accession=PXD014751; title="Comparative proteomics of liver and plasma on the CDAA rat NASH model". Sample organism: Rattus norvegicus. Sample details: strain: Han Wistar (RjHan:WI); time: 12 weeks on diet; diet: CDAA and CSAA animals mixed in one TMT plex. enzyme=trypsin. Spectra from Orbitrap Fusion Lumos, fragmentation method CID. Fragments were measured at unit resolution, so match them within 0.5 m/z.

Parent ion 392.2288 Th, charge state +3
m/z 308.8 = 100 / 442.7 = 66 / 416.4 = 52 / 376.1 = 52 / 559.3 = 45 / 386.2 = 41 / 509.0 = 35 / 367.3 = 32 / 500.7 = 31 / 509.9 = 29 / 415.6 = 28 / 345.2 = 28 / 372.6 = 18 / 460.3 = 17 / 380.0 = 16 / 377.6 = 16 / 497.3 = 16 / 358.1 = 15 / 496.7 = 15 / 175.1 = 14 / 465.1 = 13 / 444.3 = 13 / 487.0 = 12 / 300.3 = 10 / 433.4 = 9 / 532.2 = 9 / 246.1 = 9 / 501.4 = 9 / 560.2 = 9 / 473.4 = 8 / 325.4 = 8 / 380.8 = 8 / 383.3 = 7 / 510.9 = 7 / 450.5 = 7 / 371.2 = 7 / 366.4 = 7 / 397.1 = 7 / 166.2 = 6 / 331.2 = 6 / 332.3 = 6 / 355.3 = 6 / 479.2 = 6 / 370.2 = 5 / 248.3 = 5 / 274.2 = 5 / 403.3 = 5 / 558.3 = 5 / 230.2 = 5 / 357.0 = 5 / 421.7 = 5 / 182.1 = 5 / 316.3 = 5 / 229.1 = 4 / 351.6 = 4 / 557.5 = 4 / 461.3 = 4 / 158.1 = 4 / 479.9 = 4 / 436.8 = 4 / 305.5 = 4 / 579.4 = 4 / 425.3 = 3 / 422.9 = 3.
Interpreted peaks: 175.1 [y1+ +R]; 246.1 [y2+ +A]; 345.2 [y3+ +V]; 460.3 [y4+ +D]; 308.8 [y5++ +R]; 331.2 [b1+ +(tmt)-T]; 444.3 [b2+ +L]; 559.3 [b3+ +D]; 415.6 [b5++ +RD]; 500.7 [b7++ +VA]; 158.1 [y1-NH3+]; 229.1 [y2-NH3+]; 386.2 [p-H2O+++]; 461.3 [y4+ iso1]; 560.2 [b3+ iso1]
Best candidate: (tmt)-TLDRDVAR, probability 99%
PTMs: a TMT 6/10/11-plex tag on the N-terminus; Chemical formula: C46[13C]4H88N15[15N]O16; Monoisotopic mass: 1173.6669 Da; Cleavages seen: 7 of 7; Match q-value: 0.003; Protein's organism: Rattus norvegicus; Neutral mass: 1173.665 Da; Residues whose order the peaks leave open: none